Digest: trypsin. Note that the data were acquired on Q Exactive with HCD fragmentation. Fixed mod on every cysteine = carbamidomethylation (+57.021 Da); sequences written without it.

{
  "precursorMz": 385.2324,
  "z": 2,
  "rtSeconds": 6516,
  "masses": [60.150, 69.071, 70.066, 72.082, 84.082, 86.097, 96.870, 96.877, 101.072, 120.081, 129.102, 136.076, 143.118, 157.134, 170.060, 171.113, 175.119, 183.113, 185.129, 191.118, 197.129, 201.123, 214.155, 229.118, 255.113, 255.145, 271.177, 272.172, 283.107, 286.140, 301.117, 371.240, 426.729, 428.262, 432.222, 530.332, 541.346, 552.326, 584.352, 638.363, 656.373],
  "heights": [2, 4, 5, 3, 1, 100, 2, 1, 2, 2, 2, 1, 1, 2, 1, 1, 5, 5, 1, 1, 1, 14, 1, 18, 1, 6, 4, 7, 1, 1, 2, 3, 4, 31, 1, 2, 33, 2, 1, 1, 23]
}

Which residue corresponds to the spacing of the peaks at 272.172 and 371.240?
Observed 99.068, residue mass 99.068, matched to valine (V).

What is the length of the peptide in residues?
The peptide has 7 residues.

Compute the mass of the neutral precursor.
Applying (m/z − 1.00728) × 2 yields 768.450 Da.

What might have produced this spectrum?
IDIGVPR
Assignment confidence: very strong, 99%
Also possible: none

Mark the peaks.
y1 (175.119), y2 (272.172), y3 (371.240), y4 (428.262), y5 (541.346), y5++ (271.177), y6 (656.373), b2 (229.118), y2-NH3 (255.145), y6-H2O (638.363), a2 (201.123), internal IG-CO (143.118), internal IG (171.113), internal VP (197.129), internal DIG (286.140), immonium P (70.066), immonium V (72.082), immonium L/I (86.097)